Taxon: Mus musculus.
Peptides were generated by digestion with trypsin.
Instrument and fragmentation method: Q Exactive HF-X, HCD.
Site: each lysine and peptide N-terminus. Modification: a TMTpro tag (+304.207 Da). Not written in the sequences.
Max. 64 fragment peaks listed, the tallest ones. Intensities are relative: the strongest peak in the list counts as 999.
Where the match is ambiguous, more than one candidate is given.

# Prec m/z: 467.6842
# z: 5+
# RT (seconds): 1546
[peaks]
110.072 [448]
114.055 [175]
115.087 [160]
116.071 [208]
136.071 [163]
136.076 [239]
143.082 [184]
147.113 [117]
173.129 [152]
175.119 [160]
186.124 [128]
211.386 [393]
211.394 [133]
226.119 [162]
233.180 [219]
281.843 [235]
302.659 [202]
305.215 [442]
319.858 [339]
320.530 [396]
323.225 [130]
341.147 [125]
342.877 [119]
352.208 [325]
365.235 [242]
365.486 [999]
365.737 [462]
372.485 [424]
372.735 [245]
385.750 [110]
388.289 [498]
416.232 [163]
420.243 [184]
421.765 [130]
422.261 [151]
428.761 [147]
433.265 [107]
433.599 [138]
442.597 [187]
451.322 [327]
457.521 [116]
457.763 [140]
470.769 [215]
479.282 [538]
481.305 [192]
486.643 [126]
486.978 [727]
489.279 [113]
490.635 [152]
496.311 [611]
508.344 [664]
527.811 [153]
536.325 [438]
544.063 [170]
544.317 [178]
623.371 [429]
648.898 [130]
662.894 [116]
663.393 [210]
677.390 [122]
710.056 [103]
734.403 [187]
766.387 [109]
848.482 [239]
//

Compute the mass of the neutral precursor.
Evaluating 5 × (m/z − 1.00728) gives 2333.385 Da.

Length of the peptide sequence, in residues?
Its length is 12 residues.

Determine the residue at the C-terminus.
It is lysine (K).

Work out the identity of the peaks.
451.32 y1+, 508.34 y2+, 623.37 y3+, 848.48 y5+, 422.26 b4++, 281.84 b4+++, 479.28 b5++, 319.86 b5+++, 527.81 b6++, 352.21 b6+++, 496.31 b7+++, 734.40 y4-NH3+, 416.23 y5-NH3++, 470.77 b5-NH3++, 341.15 int. PEN, 305.22 whole tag

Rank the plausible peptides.
- RRPENPKPQDGK (99%)

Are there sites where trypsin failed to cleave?
After R1; 1 in total.

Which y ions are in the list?
y1, y2, y3 and y5.